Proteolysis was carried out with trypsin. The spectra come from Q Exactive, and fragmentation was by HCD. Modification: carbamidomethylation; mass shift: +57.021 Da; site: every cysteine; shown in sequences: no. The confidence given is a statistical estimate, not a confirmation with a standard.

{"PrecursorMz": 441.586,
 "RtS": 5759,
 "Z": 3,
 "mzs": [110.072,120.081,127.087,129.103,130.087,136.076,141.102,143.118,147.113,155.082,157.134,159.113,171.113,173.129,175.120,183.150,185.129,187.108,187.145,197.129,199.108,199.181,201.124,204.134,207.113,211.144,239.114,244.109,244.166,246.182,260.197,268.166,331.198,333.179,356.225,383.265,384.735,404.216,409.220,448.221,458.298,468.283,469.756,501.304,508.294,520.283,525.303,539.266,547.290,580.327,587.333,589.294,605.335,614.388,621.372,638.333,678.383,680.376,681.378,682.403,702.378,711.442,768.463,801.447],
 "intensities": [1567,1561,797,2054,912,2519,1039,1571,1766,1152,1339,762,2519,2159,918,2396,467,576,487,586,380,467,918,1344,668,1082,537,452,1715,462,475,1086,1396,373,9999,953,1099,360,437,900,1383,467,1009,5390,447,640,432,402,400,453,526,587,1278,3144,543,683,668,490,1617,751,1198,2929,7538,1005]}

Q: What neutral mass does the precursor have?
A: Using (m/z − 1.00728) × 3, the mass is 1321.736 Da.

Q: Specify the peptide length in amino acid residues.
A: The peptide is 13 residues long.

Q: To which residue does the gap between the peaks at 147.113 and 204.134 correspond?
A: A residue mass of 57.021, that of glycine (G), matches the observed gap of 57.021.

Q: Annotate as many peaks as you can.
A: 110.072 imm H, 129.103 y1-H2O+, 130.087 y1-NH3+, 143.118 a2+, 147.113 y1+, 171.113 b2+, 187.108 y2-NH3+, 204.134 y2+, 333.179 y3+, 404.216 y4+, 409.220 GITH internal, 469.756 y9++, 520.283 y10++, 589.294 y6+, 605.335 y12++, 621.372 b6+, 702.378 y7+, 801.447 y8+

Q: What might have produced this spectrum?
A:
#1 LGITHVLNAAEGK - almost certain

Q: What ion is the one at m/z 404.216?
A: The ion y4+ accounts for m/z 404.216: the last 4 residues (AEGK), charge 1+.

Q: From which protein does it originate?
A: Dual specificity protein phosphatase (DUSP3, A0A1D5PI23, Gallus gallus), residues 53 to 65.

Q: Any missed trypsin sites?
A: No site was missed.